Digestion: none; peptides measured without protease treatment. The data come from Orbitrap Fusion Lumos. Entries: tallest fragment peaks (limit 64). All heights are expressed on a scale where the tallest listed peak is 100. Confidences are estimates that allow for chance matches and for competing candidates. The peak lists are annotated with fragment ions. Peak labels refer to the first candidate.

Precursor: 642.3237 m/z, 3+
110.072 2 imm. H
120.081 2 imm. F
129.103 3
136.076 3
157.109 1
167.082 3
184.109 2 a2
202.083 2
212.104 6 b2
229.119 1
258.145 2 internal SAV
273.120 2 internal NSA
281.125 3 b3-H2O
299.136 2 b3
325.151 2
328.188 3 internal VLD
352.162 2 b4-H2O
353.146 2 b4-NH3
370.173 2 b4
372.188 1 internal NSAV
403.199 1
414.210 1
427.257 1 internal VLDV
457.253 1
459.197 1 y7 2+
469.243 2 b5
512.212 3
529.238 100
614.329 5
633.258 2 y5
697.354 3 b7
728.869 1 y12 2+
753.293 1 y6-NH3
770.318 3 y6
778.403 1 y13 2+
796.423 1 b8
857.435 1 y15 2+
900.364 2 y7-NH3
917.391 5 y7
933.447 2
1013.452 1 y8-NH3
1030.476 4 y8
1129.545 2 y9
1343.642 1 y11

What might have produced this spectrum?
#1 PNSAVLDVVIFHRDDNN (99%)

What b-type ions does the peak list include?
b2, b3, b4, b5, b7 and b8.

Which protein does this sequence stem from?
Allergen Cr-PI (LOC103514781, A0A1S4EI64), residues 998 to 1014.

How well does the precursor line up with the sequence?
The error is +2.8 ppm, given a calculated m/z of 642.3219.

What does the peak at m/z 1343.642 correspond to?
The identity of the m/z 1343.642 peak is y11: the last 11 residues (DVVIFHRDDNN), charge 1+.